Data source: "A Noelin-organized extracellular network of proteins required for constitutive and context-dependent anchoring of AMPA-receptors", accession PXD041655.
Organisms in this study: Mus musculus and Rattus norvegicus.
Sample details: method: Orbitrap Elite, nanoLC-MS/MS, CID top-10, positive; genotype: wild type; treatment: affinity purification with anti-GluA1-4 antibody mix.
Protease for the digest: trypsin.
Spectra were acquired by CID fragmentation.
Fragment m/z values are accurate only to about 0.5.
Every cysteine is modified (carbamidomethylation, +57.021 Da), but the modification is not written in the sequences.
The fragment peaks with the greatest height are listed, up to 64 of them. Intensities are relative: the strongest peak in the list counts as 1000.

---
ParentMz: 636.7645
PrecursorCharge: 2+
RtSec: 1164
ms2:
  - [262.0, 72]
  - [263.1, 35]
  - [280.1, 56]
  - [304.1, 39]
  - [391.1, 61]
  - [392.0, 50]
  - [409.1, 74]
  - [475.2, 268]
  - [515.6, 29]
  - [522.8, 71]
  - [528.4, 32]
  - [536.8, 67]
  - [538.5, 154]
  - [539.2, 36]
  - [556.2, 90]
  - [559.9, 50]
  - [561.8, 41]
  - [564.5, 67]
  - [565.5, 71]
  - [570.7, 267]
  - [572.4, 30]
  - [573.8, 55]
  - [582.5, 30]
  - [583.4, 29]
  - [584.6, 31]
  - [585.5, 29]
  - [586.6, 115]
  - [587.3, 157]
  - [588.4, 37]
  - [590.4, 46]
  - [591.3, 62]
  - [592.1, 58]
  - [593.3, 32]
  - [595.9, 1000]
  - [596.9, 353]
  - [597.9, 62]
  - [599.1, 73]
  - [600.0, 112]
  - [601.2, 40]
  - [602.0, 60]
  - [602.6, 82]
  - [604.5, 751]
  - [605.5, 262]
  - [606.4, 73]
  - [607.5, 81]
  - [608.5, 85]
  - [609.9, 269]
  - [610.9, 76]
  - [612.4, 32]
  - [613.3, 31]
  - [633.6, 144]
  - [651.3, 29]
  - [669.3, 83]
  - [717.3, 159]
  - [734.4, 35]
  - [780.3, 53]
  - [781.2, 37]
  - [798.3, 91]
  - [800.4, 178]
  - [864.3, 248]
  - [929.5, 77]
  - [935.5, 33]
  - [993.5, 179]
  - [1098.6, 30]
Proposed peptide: (fo)-NHEM(ox)LEGNER - 0.85
Elemental formula: C49H77N17O21S
Theoretical neutral mass: 1271.5201 Da
Precursor mass error: -4.4 ppm
Explained intensity: 38%
Cleavages seen: 6 of 9
Observed mass: 1271.514 Da
Stretches of unproven order: N1-H2, G7-N8, E9-R10
Identified fragments:
* 262.0 = b2-H2O
* 280.1 = b2
* 304.1 = y2
* 391.1 = b3-H2O
* 409.1 = b3
* 475.2 = y4
* 539.2 = b4-NH3
* 556.2 = b4
* 587.3 = y5-NH3
* 588.4 = y5-NH3 iso1
* 604.5 = y5
* 605.5 = y5 iso1
* 651.3 = b5-H2O
* 669.3 = b5
* 717.3 = y6
* 780.3 = b6-H2O
* 798.3 = b6
* 864.3 = y7
* 993.5 = y8